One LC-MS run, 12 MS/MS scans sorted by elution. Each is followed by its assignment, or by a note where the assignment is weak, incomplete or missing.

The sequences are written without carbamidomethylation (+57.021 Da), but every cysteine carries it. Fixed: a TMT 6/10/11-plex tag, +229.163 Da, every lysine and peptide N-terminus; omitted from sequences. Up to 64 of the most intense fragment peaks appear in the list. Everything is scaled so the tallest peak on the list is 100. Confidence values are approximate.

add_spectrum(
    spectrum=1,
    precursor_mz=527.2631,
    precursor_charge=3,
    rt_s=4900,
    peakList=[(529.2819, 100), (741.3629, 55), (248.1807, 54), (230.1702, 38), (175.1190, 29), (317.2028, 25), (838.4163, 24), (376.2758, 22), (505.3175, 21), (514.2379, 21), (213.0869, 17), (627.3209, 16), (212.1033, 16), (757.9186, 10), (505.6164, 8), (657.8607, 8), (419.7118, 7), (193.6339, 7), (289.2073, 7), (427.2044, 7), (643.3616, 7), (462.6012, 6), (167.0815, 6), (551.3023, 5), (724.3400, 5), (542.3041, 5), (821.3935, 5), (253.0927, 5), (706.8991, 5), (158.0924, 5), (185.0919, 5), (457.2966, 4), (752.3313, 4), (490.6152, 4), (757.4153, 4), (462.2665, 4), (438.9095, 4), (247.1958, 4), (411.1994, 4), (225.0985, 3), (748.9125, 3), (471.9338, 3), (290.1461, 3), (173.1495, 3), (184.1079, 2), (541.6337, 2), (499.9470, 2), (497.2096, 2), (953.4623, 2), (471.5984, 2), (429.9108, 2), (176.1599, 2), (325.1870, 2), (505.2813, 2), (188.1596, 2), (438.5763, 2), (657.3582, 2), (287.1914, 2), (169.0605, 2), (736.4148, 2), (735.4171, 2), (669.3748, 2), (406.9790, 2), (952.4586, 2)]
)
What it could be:
* SPDPDPNLSHDR with an M+1 precursor	99%
Modifications: only the fixed ones; Chemical formula: C63[13C]4H104N19[15N]O24; Cleavages seen: 9 of 11; Taxon: Homo sapiens
Marked peaks:
158.0924,y1-NH3
175.1190,y1
184.1079,PN-CO internal
185.0919,PD-CO internal
212.1033,PN internal
213.0869,PD internal
225.0985,SH internal
230.1702,whole tag
253.0927,HD internal
289.2073,a1
290.1461,y2
317.2028,b1
325.1870,PNL internal
411.1994,y7-NH3++
419.7118,y7++
427.2044,y3
497.2096,y4-NH3
514.2379,y4
529.2819,b3
627.3209,y5
724.3400,y6-NH3
741.3629,b5
821.3935,y7-NH3
838.4163,b6
952.4586,b7
953.4623,b7 iso1

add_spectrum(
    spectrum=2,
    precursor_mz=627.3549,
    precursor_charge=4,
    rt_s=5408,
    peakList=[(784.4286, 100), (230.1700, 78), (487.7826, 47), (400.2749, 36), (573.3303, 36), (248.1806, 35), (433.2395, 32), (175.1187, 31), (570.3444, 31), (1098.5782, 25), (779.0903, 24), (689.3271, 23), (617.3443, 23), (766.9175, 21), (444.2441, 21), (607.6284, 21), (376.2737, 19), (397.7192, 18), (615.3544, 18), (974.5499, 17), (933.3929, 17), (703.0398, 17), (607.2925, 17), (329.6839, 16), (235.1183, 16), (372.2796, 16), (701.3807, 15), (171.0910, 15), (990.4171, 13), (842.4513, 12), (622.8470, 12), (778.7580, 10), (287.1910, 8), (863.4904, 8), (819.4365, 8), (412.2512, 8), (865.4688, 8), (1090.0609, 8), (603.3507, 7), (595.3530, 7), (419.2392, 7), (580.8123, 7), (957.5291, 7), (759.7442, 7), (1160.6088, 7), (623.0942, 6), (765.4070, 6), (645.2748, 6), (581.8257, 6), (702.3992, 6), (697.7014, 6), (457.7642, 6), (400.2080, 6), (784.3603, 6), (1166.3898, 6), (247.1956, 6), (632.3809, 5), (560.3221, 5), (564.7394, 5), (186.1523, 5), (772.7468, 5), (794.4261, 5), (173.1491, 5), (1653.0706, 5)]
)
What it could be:
* GLP(+15.99)GPRGPQGALGEP(+15.99)GKQGSR	75%
Marked peaks:
175.1187,y1
230.1700,whole tag
287.1910,b1
372.2796,a2
400.2749,b2
412.2512,b6++
487.7826,y7++
570.3444,b4
580.8123,y9++
581.8257,b10++
617.3443,b11++
622.8470,parent-H2O++++
623.0942,parent-NH3++++
701.3807,y12++
702.3992,b13++
703.0398,y19+++
765.4070,y13++
766.9175,b14++
842.4513,y15++
863.4904,b7-NH3
957.5291,y7-NH3
974.5499,y7
1160.6088,y9

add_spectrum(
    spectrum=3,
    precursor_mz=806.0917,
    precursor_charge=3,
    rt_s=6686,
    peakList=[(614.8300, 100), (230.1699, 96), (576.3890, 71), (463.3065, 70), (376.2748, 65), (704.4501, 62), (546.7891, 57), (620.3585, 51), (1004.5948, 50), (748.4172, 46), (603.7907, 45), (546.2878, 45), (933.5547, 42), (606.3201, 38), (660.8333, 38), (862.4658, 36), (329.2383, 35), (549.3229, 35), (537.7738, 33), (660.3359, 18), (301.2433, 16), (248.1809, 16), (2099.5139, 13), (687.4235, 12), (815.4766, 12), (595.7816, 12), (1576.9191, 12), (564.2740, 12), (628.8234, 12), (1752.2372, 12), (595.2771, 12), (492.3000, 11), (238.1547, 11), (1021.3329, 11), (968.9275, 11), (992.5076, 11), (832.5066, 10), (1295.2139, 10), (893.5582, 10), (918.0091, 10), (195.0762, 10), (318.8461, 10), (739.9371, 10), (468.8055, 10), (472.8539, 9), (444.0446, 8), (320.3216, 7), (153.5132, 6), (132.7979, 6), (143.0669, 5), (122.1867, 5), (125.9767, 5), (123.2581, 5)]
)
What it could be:
* VYGAQNEM(+15.99)CLATQQLSK with an M+1 precursor	90%
Modifications: oxidation on M8; Chemical formula: C97[13C]8H173N25[15N]2O33S2; Cleavages seen: 13 of 16; Taxon: Homo sapiens
Marked peaks:
230.1699,whole tag
301.2433,a1
329.2383,b1
376.2748,y1
463.3065,y2
492.3000,b2
549.3229,b3
576.3890,y3
620.3585,b4
687.4235,y4-NH3
704.4501,y4
748.4172,b5
815.4766,y5-NH3
832.5066,y5
862.4658,b6
933.5547,y6
1004.5948,y7

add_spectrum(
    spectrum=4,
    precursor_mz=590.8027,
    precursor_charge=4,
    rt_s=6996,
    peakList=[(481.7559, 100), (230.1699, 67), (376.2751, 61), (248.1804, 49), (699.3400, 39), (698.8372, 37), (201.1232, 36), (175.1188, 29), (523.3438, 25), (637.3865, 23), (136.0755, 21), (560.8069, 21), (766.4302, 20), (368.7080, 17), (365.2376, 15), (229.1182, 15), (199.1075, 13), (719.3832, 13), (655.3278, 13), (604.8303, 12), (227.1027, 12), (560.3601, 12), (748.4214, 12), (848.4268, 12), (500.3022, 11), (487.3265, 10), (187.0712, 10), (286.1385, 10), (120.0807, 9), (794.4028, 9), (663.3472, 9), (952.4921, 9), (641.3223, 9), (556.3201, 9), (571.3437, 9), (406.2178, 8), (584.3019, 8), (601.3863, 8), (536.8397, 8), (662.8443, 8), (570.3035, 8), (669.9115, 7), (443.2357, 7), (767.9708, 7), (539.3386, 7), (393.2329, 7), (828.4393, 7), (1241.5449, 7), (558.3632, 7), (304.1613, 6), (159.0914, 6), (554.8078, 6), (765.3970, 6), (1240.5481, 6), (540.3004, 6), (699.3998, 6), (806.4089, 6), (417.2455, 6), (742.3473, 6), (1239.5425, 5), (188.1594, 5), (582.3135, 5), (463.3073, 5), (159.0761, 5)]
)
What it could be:
* YFDRINENDPEYIRER with an M+2 precursor	90%
Modifications: only the fixed ones; Chemical formula: C101[13C]4H157N28[15N]O33; Cleavages seen: 10 of 15; Taxon: Homo sapiens
Marked peaks:
120.0807,immonium F
136.0755,immonium Y
175.1188,y1
230.1699,whole tag
304.1613,y2
365.2376,a1
368.7080,y5++
393.2329,b1
406.2178,b4++
443.2357,y3-NH3
481.7559,y7++
540.3004,b2
556.3201,y4-NH3
584.3019,b7++
641.3223,b8++
655.3278,b3
698.8372,b9++
699.3400,b9++ iso1
719.3832,y5-NH3
794.4028,b4-NH3
848.4268,y6-NH3

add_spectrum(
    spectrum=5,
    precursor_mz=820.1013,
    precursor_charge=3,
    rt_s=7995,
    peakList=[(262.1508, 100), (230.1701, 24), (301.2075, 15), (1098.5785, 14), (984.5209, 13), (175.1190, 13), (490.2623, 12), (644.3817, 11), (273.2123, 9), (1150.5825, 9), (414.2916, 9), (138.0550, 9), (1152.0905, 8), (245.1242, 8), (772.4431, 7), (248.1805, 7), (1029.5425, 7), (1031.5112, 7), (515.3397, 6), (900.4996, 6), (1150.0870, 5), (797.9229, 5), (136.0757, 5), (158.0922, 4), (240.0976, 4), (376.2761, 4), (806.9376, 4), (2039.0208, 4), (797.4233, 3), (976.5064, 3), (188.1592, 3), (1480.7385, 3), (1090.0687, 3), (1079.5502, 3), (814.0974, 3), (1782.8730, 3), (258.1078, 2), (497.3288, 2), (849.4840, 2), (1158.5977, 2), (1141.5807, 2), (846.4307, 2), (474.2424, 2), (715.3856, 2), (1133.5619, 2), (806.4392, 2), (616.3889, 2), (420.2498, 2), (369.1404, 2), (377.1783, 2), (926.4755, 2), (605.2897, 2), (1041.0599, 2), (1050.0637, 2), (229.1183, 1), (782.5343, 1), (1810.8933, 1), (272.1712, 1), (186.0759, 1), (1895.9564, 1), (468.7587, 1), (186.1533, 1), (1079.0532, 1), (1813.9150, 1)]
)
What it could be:
* ALTEQQEQLRGQLQDLDSR with an M+1 precursor	99%
Modifications: only the fixed ones; Chemical formula: C99[13C]4H174N31[15N]O37; Cleavages seen: 14 of 18; Taxon: Homo sapiens
Marked peaks:
158.0922,y1-NH3
175.1190,y1
229.1183,DL internal
230.1701,whole tag
240.0976,EQ-H2O internal
245.1242,y2-NH3
258.1078,EQ internal
262.1508,y2
273.2123,a1
301.2075,b1
377.1783,y3
414.2916,b2
490.2623,y4
497.3288,b3-H2O
515.3397,b3
605.2897,y5
616.3889,a4
644.3817,b4
772.4431,b5
797.9229,b12-NH3++
806.4392,b12++
806.9376,b12++ iso1
814.0974,parent-NH3+++
846.4307,y7
900.4996,b6
984.5209,b15++
1029.5425,b7
1031.5112,y9
1041.0599,b16++
1079.0532,y18++
1079.5502,y18++ iso1
1090.0687,b17-NH3++
1098.5785,b17++
1813.9150,y15

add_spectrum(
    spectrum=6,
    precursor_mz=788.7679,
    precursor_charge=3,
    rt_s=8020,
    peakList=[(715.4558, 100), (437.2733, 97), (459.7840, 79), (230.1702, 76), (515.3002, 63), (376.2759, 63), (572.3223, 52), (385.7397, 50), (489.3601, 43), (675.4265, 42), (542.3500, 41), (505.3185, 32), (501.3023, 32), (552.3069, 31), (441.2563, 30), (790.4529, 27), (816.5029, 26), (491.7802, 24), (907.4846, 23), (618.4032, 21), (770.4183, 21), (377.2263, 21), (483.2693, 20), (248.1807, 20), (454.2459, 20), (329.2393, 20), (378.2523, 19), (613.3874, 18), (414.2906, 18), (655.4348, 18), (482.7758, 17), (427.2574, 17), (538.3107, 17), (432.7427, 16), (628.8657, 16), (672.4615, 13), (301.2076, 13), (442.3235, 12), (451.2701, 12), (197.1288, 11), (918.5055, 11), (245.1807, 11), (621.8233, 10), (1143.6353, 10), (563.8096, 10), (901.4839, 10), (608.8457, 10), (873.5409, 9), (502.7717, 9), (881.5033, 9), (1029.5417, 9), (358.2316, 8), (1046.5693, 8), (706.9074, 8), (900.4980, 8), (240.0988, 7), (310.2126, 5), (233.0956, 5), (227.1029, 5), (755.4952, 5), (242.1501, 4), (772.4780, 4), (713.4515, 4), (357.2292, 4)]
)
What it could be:
* VIGNM(+15.99)GQTMEQLTPELK with an M+1 precursor	80%
* VIGNMGQTM(+15.99)EQLTPELK with an M+1 precursor	5%
The peaks do not settle the modification site.
Taxon: Homo sapiens
Marked peaks, taking the likeliest candidate:
230.1702,whole tag
245.1807,y2++
329.2393,b1
358.2316,y4++
376.2759,y1
442.3235,b2
489.3601,y2
613.3874,b4
618.4032,y3
715.4558,y4
816.5029,y5
881.5033,b7-CH4SO

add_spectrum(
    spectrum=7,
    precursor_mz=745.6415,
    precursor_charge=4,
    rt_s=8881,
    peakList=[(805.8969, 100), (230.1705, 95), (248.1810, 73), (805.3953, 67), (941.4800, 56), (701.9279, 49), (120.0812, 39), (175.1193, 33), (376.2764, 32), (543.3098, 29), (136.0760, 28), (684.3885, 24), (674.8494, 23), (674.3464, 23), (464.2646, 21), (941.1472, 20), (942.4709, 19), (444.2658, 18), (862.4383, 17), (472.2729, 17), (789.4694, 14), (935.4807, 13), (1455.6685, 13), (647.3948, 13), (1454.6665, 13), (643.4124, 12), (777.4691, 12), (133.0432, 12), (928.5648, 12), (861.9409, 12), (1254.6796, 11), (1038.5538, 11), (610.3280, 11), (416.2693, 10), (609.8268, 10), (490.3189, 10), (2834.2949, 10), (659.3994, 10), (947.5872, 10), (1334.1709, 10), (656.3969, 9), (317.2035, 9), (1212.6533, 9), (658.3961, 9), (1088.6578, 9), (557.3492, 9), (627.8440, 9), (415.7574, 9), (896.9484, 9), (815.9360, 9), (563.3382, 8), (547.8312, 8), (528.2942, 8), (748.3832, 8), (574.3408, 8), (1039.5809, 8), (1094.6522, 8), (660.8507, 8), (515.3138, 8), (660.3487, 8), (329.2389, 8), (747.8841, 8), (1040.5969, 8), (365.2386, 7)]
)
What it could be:
* GGQALRDAGYEFDICFTSVQKR with an M+3 precursor	99%
Modifications: only the fixed ones; Chemical formula: C125[13C]8H208N34[15N]2O39S; Cleavages seen: 13 of 21; Taxon: Homo sapiens
Marked peaks:
120.0812,immonium F
133.0432,immonium C(cam)
136.0760,immonium Y
175.1193,y1
230.1705,whole tag
464.2646,b7++
472.2729,b3
515.3138,a4
528.2942,b9++
543.3098,b4
547.8312,y7++
609.8268,b10++
610.3280,b10++ iso1
627.8440,y8++
643.4124,y3-NH3
656.3969,b5
674.3464,b11++
674.8494,b11++ iso1
684.3885,y9++
747.8841,b12++
748.3832,b12++ iso1
805.3953,b13++
805.8969,b13++ iso1
861.9409,b14++
862.4383,b14++ iso1
947.5872,y6
1038.5538,b9-NH3
1094.6522,y7
1254.6796,y8

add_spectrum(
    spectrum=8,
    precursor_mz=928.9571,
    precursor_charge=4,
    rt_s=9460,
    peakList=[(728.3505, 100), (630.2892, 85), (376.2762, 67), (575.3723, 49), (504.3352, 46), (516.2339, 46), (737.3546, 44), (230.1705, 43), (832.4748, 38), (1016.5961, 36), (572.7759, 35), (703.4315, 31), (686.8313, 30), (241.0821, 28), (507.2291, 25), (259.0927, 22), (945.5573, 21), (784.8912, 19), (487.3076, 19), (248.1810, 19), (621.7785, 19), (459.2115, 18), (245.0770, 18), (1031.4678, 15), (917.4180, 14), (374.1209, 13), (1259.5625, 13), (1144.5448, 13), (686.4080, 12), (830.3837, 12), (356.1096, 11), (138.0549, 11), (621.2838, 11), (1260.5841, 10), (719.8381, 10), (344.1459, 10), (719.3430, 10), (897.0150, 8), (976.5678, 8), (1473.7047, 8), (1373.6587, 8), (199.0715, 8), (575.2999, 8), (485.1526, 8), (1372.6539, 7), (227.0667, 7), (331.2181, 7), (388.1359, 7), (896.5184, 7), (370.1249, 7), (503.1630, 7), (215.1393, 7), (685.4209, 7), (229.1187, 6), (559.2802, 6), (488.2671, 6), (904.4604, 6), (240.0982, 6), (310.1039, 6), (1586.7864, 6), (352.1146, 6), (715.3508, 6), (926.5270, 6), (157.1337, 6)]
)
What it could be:
* GSNSGM(+15.99)DSNIDLTIVEDEEEESVALEQAQK with an M+1 precursor	85%
* GSNSGM(+15.99)DSN(+0.98)IDLTIVEDEEEESVALEQAQK	5%
Either deamidation, or the instrument picked a heavier isotope.
Modifications: oxidation on M6; Chemical formula: C147[13C]8H253N37[15N]2O63S; Cleavages seen: 9 of 29; Taxon: Homo sapiens
Marked peaks, taking the likeliest candidate:
230.1705,whole tag
344.1459,VED internal
356.1096,EDE-H2O internal
370.1249,EEE-H2O internal
374.1209,EDE internal
376.2762,y1
388.1359,EEE internal
487.3076,y2-NH3
488.2671,b3
503.1630,EDEE internal
504.3352,y2
575.2999,b4
575.3723,y3
685.4209,y4-H2O
686.4080,y4-NH3
703.4315,y4
830.3837,b7-CH4SO
832.4748,y5
917.4180,b8-CH4SO
945.5573,y6
1016.5961,y7
1031.4678,b9-CH4SO
1144.5448,b10-CH4SO
1372.6539,b12-CH4SO
1373.6587,b12-CH4SO iso1
1473.7047,b13-CH4SO
1586.7864,b14-CH4SO

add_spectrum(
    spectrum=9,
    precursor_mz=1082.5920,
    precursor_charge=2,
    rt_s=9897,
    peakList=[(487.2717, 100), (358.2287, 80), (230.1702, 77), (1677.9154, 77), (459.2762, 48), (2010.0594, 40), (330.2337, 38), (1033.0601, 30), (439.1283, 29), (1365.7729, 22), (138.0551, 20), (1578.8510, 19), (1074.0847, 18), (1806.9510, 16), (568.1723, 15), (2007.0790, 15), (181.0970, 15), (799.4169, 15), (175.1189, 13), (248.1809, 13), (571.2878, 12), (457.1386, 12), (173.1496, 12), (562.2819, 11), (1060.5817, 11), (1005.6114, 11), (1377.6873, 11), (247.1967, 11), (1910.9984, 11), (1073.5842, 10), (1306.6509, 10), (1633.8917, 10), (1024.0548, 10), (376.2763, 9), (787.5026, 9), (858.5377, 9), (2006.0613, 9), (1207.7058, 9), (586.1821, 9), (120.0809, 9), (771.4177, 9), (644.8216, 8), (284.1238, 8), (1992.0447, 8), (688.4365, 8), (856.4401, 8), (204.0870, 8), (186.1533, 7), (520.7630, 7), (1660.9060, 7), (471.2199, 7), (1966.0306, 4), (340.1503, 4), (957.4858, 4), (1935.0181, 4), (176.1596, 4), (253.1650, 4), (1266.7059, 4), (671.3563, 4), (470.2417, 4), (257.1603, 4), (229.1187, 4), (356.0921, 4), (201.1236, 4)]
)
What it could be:
* QEPSQGTTTFAVTSILRV	99%
Modifications: only the fixed ones; Chemical formula: C92[13C]4H159N24[15N]O31; Cleavages seen: 11 of 17; Taxon: Homo sapiens
Marked peaks:
120.0809,immonium F
201.1236,VT internal
230.1702,whole tag
257.1603,y2-NH3
330.2337,a1
358.2287,b1
459.2762,a2
470.2417,b2-NH3
471.2199,PSQGT internal
487.2717,b2
671.3563,b4
688.4365,y6
771.4177,a5
787.5026,y7
799.4169,b5
856.4401,b6
858.5377,y8
957.4858,b7
1005.6114,y9
1024.0548,b17++
1073.5842,parent-H2O++
1074.0847,parent-NH3++
1207.7058,y11
1306.6509,b10
1365.7729,y13
1377.6873,b11
1660.9060,y16-NH3
1677.9154,y16
1806.9510,y17

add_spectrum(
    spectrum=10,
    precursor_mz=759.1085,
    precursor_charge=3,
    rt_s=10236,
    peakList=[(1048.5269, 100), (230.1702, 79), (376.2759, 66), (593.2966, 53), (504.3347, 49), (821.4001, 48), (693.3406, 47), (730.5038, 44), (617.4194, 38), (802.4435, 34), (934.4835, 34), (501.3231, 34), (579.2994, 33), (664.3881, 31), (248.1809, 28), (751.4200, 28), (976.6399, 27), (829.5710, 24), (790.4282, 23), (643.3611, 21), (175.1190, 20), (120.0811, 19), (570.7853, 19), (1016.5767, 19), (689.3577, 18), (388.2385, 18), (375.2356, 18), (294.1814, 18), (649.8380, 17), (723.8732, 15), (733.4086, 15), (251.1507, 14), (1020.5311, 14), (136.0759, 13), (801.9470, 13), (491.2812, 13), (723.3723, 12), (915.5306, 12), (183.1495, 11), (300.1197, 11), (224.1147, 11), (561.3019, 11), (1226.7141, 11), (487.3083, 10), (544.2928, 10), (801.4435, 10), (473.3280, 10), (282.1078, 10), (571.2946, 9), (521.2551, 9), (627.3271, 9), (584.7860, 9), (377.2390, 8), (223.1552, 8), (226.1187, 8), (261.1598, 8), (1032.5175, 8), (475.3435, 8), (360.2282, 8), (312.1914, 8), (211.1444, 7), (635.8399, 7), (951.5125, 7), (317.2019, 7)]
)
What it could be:
* FNSDQLNHLFVLIQK with an M+1 precursor	99%
Modifications: only the fixed ones; Chemical formula: C100[13C]8H170N24[15N]2O27; Cleavages seen: 13 of 14; Taxon: Homo sapiens
Marked peaks:
120.0811,immonium F
223.1552,HL-CO internal
230.1702,whole tag
251.1507,HL internal
261.1598,LF internal
360.2282,LFV internal
376.2759,y1
377.2390,b1
487.3083,y2-NH3
491.2812,b2
504.3347,y2
584.7860,b8-NH3++
593.2966,b8++
617.4194,y3
649.8380,b9++
693.3406,b4
723.3723,b10++
723.8732,b10++ iso1
730.5038,y4
821.4001,b5
829.5710,y5
934.4835,b6
976.6399,y6
1020.5311,a7
1048.5269,b7

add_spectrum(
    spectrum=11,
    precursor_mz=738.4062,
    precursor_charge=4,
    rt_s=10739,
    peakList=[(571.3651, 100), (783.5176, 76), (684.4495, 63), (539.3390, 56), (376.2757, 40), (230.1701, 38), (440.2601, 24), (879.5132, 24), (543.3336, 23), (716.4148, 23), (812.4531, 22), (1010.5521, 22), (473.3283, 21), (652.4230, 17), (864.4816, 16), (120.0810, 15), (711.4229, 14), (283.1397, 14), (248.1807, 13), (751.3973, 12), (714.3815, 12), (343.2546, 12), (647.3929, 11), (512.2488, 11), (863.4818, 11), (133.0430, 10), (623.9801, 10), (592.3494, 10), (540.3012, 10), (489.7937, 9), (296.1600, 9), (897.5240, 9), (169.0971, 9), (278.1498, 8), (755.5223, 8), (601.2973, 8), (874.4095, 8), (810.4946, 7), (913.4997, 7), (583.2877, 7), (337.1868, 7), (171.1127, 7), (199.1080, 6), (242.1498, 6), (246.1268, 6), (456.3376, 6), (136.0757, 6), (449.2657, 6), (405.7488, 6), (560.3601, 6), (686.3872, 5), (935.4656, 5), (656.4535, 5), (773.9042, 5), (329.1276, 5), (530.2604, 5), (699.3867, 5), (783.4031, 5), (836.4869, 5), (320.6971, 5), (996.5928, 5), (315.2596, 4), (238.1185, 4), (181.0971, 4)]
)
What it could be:
* ILDIVPPTFSALCPANPTCIYK with an M+2 precursor	95%
Modifications: only the fixed ones; Chemical formula: C130[13C]8H220N28[15N]2O36S2; Cleavages seen: 12 of 21; Taxon: Homo sapiens
Marked peaks:
120.0810,immonium F
133.0430,immonium C(cam)
136.0757,immonium Y
169.0971,PA internal
171.1127,PT-CO internal
181.0971,PT-H2O internal
199.1080,PT internal
230.1701,whole tag
278.1498,PPT-H2O internal
283.1397,PAN internal
296.1600,PPT internal
315.2596,a1
329.1276,CPA internal
343.2546,b1
376.2757,y1
456.3376,b2
530.2604,PPTFS internal
539.3390,y2
571.3651,b3
601.2973,PPTFSA internal
652.4230,y3
656.4535,a4
684.4495,b4
755.5223,a5
783.4031,y11++
783.5176,b5
812.4531,y4
913.4997,y5
1010.5521,y6

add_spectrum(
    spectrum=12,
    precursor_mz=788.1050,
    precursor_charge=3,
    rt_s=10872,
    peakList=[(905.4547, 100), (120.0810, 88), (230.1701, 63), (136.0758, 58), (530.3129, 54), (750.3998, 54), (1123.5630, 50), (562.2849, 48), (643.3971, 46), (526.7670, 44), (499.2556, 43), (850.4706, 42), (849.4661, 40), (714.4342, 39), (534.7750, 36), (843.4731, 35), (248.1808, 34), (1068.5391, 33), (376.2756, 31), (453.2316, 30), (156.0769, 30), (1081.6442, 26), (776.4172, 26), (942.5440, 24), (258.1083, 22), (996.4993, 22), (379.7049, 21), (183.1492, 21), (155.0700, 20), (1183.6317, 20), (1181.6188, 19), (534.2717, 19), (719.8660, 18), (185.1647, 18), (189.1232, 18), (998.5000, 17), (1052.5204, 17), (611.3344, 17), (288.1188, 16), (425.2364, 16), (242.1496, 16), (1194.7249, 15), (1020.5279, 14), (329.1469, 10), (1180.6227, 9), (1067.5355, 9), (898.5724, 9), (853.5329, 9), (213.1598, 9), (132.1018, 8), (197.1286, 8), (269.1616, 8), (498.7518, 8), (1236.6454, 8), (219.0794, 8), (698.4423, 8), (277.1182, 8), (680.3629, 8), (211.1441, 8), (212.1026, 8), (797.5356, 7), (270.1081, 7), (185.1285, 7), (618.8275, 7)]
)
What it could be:
* GPGTSFEFALAIVEALN(-17.03)GK	75%
Marked peaks:
120.0810,immonium F
230.1701,whole tag
376.2756,y1
530.3129,y3
611.3344,b5-H2O
643.3971,y4
714.4342,y5
776.4172,b6
843.4731,y6
905.4547,b7
942.5440,y7
1052.5204,b8
1123.5630,b9
1236.6454,b10

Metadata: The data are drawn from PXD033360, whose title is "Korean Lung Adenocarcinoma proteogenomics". The sample originates from Homo sapiens. Experimental condition: material: lung tissue; clinical group: never-smoker lung adenocarcinoma without EGFR or ALK alteration; extract: tryptic peptides, high-pH reversed-phase fraction, global proteome; fraction: 2. Cleaved with trypsin. MS2 spectra: HCD, acquired on Q Exactive.